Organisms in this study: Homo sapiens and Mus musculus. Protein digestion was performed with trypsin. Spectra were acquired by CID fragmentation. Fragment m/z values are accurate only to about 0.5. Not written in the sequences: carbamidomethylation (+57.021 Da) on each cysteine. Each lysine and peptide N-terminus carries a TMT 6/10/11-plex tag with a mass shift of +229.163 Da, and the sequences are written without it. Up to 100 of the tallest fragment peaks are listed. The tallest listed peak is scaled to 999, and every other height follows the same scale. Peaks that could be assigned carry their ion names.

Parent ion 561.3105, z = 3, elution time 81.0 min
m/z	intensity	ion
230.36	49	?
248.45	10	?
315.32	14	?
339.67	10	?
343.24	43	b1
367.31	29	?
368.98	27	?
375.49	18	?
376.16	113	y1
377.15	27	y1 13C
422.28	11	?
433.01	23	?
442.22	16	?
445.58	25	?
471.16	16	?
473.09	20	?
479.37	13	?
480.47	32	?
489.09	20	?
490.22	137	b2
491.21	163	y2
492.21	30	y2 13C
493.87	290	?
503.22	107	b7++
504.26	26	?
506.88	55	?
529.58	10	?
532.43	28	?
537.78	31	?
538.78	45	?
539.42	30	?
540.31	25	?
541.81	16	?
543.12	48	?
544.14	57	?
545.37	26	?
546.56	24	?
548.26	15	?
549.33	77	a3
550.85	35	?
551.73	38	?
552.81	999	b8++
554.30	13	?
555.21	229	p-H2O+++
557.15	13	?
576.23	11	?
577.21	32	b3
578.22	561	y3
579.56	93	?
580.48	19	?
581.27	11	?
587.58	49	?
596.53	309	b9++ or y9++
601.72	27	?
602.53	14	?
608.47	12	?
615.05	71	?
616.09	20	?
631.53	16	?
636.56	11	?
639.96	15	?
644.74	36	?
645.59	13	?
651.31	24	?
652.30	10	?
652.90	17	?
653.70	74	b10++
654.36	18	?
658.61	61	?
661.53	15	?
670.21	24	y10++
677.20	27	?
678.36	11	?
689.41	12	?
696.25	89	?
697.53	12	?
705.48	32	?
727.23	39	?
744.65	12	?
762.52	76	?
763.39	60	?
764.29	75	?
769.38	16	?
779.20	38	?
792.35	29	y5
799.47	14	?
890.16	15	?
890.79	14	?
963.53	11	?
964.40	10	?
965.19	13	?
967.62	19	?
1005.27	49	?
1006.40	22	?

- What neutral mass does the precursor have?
  1680.910 Da, obtained as 3 × (m/z − 1.00728).

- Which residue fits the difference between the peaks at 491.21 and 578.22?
  Spacing 87.01 -> serine (S), residue mass 87.03.

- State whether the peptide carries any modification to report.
  Modifications to report: none.

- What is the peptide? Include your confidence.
    LFSQGQDVSDK [99%]

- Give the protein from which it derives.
  Afadin (Afdn, Q9QZQ1, Mus musculus), residues 1793 to 1803.

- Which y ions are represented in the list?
  y1, y2, y3, y5 and y10.